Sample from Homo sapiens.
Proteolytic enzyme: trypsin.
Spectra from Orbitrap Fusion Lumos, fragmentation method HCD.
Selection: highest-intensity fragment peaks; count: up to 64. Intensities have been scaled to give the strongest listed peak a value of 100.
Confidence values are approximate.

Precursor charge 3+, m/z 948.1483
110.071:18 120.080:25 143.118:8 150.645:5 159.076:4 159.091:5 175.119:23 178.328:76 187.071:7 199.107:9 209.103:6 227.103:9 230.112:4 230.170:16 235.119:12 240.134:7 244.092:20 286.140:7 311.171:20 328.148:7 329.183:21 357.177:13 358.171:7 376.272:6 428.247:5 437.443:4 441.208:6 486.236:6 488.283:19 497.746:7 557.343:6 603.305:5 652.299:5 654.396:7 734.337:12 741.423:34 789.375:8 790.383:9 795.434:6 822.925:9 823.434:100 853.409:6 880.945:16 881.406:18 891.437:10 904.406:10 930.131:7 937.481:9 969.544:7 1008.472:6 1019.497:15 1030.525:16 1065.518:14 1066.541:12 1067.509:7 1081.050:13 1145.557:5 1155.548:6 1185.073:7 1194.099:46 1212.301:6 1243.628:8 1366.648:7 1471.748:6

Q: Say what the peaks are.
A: 175.12 y1 +R, 488.28 y4 +ALE, 603.31 y5 +D, 1019.50 y9, 823.43 y13(2+), 880.95 y14(2+) +D, 937.48 y15(2+) +I, 1030.53 y16(2+) +W, 1081.05 y17(2+) +T, 1194.10 y19(2+) +PE, 1243.63 y20(2+) +V, 187.07 b2 +AD, 244.09 b3 +G, 357.18 b4 +I, 159.08 a2, 329.18 a4, 199.11 internal PE-CO, 227.10 internal PE, 286.14 internal DGI, 328.15 internal PET, 159.09 imm. W, 230.17 cleaved tag

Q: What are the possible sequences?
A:
1) ADGIVPETWIDGPK[TMT6plex]DTSVEDALER: 0.99

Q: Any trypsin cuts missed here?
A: 1, C-terminal to K14.

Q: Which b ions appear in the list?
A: b2, b3 and b4.

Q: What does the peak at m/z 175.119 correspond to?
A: The peak at m/z 175.119 is y1: the last residue (R), charge 1+.